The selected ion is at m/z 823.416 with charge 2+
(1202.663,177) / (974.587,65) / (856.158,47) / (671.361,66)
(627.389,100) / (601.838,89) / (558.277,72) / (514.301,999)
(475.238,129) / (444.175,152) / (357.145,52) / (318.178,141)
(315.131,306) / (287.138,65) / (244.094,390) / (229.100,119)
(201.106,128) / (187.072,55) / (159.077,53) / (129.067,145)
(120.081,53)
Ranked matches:
  DAGAEPMFVTIPVNGK	90%
Mods: none | Chemical formula: C73H116N18O23S | Cleavages seen: 7 of 15 | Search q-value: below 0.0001 | Source protein: Protein DltD (dltD, P39578) | Residues: 304-319 | Observed mass: 1644.817 Da | Order not fixed by the main ion series: D1-A2, P6-T10, P12-V13, N14-K16
Interpreted peaks:
514.301 → y5
244.094 → b3
315.131 → b4
1202.663 → y11
444.175 → b5
129.067 → int. AG
318.178 → y3
475.238 → int. PMFV
201.106 → int. PM-CO
229.100 → int. PM
627.389 → y6
601.838 → y11^2
287.138 → a4
187.072 → b2
120.081 → immonium F
159.077 → a2

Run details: Source organism: Bacillus subtilis subsp. subtilis str. 168. Sample conditions: strain: 168. The protease here was trypsin. Acquired on Q Exactive.